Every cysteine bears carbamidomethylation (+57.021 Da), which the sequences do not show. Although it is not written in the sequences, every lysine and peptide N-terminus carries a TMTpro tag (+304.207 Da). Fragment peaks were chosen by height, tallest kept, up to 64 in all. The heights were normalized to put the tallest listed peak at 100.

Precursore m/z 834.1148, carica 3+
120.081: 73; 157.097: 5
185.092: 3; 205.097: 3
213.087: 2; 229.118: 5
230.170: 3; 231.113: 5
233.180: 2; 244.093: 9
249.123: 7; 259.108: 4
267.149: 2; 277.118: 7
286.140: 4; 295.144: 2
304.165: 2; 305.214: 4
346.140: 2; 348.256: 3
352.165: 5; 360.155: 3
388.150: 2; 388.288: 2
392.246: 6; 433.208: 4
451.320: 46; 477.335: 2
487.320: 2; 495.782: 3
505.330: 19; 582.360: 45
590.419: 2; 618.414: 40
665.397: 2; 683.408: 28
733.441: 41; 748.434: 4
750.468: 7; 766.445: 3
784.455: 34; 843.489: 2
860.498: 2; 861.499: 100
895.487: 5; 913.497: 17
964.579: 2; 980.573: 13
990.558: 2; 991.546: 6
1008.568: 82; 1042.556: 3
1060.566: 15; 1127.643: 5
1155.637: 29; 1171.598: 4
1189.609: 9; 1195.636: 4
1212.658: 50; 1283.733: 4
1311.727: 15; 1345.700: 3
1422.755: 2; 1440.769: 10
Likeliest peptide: SLIDQFFGVEFETTMK
Reliability: very high
Runners-up: -
Modified residues: only the fixed ones
Error: +0.4 ppm
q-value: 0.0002
From protein: Ubiquitin carboxyl-terminal hydrolase (Usp14, Q5U2N2)
Organism: Rattus norvegicus
Neutral mass: 2499.323 Da
Order not shown by the fragments: none
Annotated peaks: 451.320 is y1, 582.360 is y2, 683.408 is y3, 784.455 is y4, 913.497 is y5, 1060.566 is y6, 1189.609 is y7, 1345.700 is y9, 392.246 is b1, 505.330 is b2, 618.414 is b3, 733.441 is b4, 861.499 is b5, 1008.568 is b6, 1155.637 is b7, 1212.658 is b8, 1311.727 is b9, 1440.769 is b10, 665.397 is y3-H2O, 766.445 is y4-H2O, 895.487 is y5-H2O, 1042.556 is y6-H2O, 1171.598 is y7-H2O, 487.320 is b2-H2O, 843.489 is b5-H2O, 990.558 is b6-H2O, 991.546 is b6-NH3, 1195.636 is b8-NH3, 1422.755 is b10-H2O, 477.335 is a2, 590.419 is a3, 980.573 is a6, 1127.643 is a7, 1283.733 is a9, 157.097 is internal GV, 205.097 is internal FG, 229.118 is internal ID, 244.093 is internal DQ, 249.123 is internal EF-CO, 259.108 is internal EF-H2O, 267.149 is internal FF-CO, 277.118 is internal EF, 286.140 is internal GVE, 295.144 is internal FF, 304.165 is internal FGV, 352.165 is internal FFG, 433.208 is internal FGVE, 120.081 is imm F, 305.214 is whole tag

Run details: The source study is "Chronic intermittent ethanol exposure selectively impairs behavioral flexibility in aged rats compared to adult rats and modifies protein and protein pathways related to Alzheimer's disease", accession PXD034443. Taxonomy: Rattus norvegicus. Recorded for this sample: material: hippocampus; time: aged (70 weeks old at start); tmt mix: ethanol gavage and water gavage rats; fraction: 12. Protein digestion was performed with trypsin. Instrument: Q Exactive HF.